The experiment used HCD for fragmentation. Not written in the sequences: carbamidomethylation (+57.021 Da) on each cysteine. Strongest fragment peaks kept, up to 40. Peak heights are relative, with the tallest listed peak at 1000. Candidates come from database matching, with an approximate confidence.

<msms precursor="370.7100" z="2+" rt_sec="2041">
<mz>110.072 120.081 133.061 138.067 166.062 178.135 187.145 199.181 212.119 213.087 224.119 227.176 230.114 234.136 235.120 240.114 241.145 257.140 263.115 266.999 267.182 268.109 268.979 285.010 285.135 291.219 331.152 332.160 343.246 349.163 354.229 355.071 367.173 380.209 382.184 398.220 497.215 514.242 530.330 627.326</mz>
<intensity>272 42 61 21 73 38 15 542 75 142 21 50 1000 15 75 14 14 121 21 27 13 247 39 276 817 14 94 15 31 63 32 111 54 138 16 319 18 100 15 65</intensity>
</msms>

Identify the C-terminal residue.
Asparagine, i.e. N.

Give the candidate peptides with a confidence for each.
LLFHPN
Chance of being right: 99%

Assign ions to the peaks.
230.114 = y2, 285.135 = int. FH, 199.181 = a2, 398.220 = int. LFH, 110.072 = H immonium, 213.087 = y2-NH3, 257.140 = int. FH-CO, 514.242 = y4, 235.120 = int. HP, 627.326 = y5, 349.163 = y3-H2O, 133.061 = y1, 367.173 = y3, 227.176 = b2, 120.081 = F immonium, 497.215 = y4-NH3